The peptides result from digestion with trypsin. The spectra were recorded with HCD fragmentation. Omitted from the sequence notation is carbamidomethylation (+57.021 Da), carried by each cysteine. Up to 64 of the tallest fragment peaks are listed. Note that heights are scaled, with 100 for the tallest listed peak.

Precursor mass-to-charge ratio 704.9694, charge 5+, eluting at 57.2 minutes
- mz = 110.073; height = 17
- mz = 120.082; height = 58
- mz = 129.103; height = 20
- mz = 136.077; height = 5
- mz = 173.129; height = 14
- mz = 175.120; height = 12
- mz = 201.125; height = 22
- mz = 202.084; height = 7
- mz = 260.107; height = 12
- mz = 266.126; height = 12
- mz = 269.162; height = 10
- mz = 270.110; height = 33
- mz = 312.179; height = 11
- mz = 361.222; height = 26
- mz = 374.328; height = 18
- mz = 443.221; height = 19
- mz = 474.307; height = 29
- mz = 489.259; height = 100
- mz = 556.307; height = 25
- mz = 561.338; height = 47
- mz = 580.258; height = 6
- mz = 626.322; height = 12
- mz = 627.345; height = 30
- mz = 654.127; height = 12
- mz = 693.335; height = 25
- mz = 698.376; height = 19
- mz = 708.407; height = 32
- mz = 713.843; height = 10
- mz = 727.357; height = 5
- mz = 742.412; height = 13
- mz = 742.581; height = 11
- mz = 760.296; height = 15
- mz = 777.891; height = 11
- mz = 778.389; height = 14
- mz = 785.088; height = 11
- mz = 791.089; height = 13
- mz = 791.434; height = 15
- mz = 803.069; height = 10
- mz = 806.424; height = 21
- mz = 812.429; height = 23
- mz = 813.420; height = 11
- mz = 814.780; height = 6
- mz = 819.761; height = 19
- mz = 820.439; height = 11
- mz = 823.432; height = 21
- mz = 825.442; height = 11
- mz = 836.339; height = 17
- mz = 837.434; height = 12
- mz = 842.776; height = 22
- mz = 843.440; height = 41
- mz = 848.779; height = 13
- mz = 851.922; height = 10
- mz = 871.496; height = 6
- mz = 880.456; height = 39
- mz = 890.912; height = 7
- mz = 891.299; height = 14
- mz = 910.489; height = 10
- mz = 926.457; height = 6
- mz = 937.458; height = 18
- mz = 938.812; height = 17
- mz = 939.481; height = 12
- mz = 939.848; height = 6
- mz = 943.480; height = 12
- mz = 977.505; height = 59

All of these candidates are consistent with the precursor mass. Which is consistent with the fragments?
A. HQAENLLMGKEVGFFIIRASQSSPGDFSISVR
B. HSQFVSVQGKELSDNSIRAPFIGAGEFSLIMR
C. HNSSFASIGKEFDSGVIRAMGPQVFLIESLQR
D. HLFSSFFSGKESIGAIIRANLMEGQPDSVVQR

Option A, HQAENLLMGKEVGFFIIRASQSSPGDFSISVR.

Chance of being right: 99%
Annotation: 110.073 imm(H); 120.082 imm(F); 173.129 internal SI-CO; 175.120 y1; 201.125 internal SI; 266.126 b2; 270.110 internal PGD; 361.222 y3; 474.307 y4; 489.259 y9 2+; 561.338 y5; 580.258 b5; 626.322 b11 2+; 693.335 b6; 708.407 y6; 777.891 b14 2+; 778.389 b14 2+ isotope; 806.424 b7; 819.761 b22 3+; 823.432 y7; 848.779 b23 3+; 880.456 y8; 910.489 y17 2+; 937.458 b8; 977.505 y9